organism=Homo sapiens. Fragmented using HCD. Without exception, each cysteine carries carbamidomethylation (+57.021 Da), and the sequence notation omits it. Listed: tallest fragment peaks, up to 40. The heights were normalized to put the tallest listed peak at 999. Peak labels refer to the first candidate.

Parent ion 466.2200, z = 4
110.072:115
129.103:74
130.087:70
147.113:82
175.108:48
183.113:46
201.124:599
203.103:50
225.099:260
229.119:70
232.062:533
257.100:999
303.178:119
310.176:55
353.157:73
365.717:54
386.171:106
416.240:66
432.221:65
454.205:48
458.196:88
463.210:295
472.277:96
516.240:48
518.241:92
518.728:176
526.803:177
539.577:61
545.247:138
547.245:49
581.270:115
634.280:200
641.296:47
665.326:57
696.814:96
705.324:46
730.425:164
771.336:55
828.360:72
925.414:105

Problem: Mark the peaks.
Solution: 110.072 H immonium | 201.124 a2 | 225.099 int(SH) | 229.119 b2 | 303.178 y2 | 353.157 int(SHQ) | 386.171 y6 2+ | 432.221 y3 | 454.205 y8-H2O 2+ | 463.210 y8 2+ | 516.240 y13 3+ | 518.728 y9-NH3 2+ | 545.247 y14 3+ | 547.245 y4 | 581.270 b5 | 634.280 y5 | 641.296 y11 2+ | 696.814 y12-NH3 2+ | 705.324 y12 2+ | 771.336 y6 | 828.360 y7 | 925.414 y8

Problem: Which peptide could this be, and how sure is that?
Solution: DLSHQLDQPGHSDEQR
Confidence: 0.90

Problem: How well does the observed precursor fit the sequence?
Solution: A theoretical m/z of 466.2160 puts the error at +8.5 ppm.

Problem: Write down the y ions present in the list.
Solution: y2, y3, y4, y5, y6, y7, y8, y11, y12, y13 and y14.